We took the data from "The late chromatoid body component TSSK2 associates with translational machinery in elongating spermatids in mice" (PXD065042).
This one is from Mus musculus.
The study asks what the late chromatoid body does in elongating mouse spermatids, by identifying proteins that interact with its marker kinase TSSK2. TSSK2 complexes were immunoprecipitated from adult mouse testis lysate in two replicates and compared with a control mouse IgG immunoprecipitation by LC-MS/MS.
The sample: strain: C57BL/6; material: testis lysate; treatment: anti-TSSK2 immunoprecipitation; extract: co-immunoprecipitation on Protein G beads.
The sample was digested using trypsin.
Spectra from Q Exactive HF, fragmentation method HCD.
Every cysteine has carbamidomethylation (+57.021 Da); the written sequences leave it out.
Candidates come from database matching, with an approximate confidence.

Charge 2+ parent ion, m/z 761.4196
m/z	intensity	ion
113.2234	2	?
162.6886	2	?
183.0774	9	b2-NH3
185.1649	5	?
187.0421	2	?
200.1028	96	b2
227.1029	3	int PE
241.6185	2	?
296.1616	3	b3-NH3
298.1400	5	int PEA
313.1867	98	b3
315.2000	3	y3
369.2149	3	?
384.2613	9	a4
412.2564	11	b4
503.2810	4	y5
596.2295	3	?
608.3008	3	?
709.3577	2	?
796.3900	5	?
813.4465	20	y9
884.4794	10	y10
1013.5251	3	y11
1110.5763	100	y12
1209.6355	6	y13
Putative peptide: AQLVPEAPGGVTSPAK - 99%
Elemental formula: C67H112N18O22
Precursor error: +3.1 ppm
Share of listed intensity explained: 93%
Backbone bonds with an ion: 8 of 15
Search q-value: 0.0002
Protein's organism: Mus musculus